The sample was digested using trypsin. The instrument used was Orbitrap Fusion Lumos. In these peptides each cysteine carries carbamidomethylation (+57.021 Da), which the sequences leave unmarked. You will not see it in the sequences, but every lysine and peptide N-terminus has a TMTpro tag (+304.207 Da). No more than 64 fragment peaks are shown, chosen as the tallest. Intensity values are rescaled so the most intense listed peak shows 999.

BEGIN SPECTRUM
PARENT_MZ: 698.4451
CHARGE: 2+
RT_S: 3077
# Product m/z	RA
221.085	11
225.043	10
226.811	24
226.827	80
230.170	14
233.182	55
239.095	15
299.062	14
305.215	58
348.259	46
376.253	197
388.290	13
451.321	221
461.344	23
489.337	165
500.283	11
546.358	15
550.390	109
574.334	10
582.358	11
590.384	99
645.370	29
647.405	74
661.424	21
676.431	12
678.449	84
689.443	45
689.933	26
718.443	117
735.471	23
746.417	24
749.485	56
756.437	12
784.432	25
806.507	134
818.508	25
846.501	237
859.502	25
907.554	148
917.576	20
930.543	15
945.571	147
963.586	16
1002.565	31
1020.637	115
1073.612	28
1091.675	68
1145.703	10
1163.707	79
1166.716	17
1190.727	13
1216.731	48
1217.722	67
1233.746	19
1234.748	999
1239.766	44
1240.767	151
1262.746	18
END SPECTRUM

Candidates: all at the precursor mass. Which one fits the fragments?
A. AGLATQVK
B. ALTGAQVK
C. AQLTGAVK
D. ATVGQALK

B fits best.

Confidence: firm
Labelled peaks:
whole tag: 305.215
a1+: 348.259
b1+: 376.253
y1+: 451.321
a2+: 461.344
b2+: 489.337
y2+: 550.390
b3+: 590.384
b4+: 647.405
y3-NH3+: 661.424
y3+: 678.449
parent-H2O++: 689.443
parent-NH3++: 689.933
b5+: 718.443
y4+: 749.485
y5+: 806.507
a6+: 818.508
b6+: 846.501
y6+: 907.554
a7+: 917.576
b7+: 945.571
y7+: 1020.637